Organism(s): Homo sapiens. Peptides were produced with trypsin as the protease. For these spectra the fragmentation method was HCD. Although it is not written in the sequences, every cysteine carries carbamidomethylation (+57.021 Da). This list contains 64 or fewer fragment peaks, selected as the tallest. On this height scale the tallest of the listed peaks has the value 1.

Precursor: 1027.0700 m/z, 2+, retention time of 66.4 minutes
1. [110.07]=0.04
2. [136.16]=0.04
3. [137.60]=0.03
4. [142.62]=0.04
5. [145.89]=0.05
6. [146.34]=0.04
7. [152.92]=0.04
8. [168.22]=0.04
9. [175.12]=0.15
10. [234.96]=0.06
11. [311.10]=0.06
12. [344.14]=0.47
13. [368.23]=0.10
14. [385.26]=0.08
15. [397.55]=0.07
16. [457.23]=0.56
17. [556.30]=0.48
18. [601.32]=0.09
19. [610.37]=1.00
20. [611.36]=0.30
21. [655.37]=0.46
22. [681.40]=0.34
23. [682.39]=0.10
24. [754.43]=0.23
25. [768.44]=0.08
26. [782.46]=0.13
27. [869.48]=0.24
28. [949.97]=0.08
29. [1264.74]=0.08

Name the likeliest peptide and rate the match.
[Acetyl]-SDVLVVVVSMLSTAPQPIR 0.99

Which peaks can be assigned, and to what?
175.12 = y1 +R, 385.26 = y3 +PI, 610.37 = y5 +PQ, 681.40 = y6 +A, 782.46 = y7 +T, 869.48 = y8 +S, 344.14 = b3 +[Acetyl]-SDV, 457.23 = b4 +L, 556.30 = b5 +V, 655.37 = b6 +V, 754.43 = b7 +V, 368.23 = y3-NH3

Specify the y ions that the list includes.
y1, y3, y5, y6, y7 and y8.

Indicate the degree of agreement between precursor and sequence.
Calc. m/z 1027.0717, error -1.7 ppm.

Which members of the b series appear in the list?
b3, b4, b5, b6 and b7.

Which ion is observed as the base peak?
The identity of the m/z 610.37 peak is y5: the last 5 residues (PQPIR), charge 1+.